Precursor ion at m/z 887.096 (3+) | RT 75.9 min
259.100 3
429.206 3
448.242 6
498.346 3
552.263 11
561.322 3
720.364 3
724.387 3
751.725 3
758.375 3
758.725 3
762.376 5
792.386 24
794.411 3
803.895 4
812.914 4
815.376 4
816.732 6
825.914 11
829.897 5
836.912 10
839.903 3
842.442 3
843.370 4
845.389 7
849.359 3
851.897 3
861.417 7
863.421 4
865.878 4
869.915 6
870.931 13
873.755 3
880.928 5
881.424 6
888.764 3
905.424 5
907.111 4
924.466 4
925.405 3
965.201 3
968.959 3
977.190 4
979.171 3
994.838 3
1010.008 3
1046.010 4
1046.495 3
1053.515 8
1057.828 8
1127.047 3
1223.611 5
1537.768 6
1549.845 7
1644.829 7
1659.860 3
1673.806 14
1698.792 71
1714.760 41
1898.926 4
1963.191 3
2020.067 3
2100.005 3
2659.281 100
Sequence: SGNVAYAVDFPVSEGIEEAYISVDK
Estimated probability: 0.90
Elemental formula: C119H179N27O42
Monoisotopic mass: 2658.2701 Da
Intensity explained: 28%
Backbone bonds with an ion: 9 of 24
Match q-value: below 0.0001
From protein: DNA-directed RNA polymerase subunit Rpo1C (rpo1C, A0A1R4A8L7)
Position in protein: 20-44
Species: Cuniculiplasma divulgatum
Residues whose order the peaks leave open: S1-N3, V4-A5, Y6-V8, D9-E14, G15-I16, E18-A19, S22-K25
Peak assignments: {"y4": 448.242, "y5": 561.322, "y6": 724.387, "y8": 924.466, "y9": 1053.515, "y11": 1223.611, "b3": 259.100, "b5": 429.206, "b8": 762.376, "p-NH3+++": 881.424, "p": 2659.281}

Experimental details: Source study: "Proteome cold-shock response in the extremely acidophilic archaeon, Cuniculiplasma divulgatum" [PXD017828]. The sample originates from Cuniculiplasma divulgatum. Sample conditions: strain: S5 (JCM 30642T); material: cells; medium: modified DSMZ medium 88. The proteins were cleaved with trypsin.